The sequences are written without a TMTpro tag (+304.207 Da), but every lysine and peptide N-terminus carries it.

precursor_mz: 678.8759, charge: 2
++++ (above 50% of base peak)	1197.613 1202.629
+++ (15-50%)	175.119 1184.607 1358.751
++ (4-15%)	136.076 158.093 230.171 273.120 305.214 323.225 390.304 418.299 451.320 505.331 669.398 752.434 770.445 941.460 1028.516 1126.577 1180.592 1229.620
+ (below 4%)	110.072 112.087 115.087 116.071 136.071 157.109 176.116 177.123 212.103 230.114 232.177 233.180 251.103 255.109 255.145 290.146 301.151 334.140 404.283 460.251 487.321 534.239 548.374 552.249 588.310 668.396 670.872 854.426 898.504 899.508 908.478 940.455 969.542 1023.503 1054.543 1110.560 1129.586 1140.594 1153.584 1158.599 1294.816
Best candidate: ISYTQAVDR
Confidence in the match: 99%
Competing matches: none
Cleavages seen: 7 of 8
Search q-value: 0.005
Source protein: Nebulin-related-anchoring protein (NRAP, Q86VF7)
Protein positions: 984-992
Observed mass: 1355.737 Da
Order not shown by the fragments: A6-V7
Fragment ions:
112.087: imm(R-NH3)
136.076: imm(Y)
157.109: y1-H2O
158.093: y1-NH3
175.119: y1
273.120: y2-NH3
290.146: y2
301.151: TQA internal
305.214: whole tag
390.304: a1
418.299: b1
460.251: y4
487.321: b2-H2O
505.331: b2
588.310: y5
668.396: b3

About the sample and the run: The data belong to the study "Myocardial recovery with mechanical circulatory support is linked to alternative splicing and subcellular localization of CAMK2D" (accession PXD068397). The analysed material came from Homo sapiens. Heart tissue reduced/alkylated (TCEP, chloroacetamide), SP3 Lys-C/trypsin digestion, TiO2 then Fe-NTA phosphopeptide enrichment, TMTpro labelling, high-pH reversed-phase fractionation into 12 fractions, nanoLC C18 on Q Exactive HF-X, DDA top15 HCD. The proteins were cleaved with trypsin. Data acquired on Q Exactive HF-X. Multiply charged fragments may be listed at their singly charged m/z, since the data were charge-deconvoluted.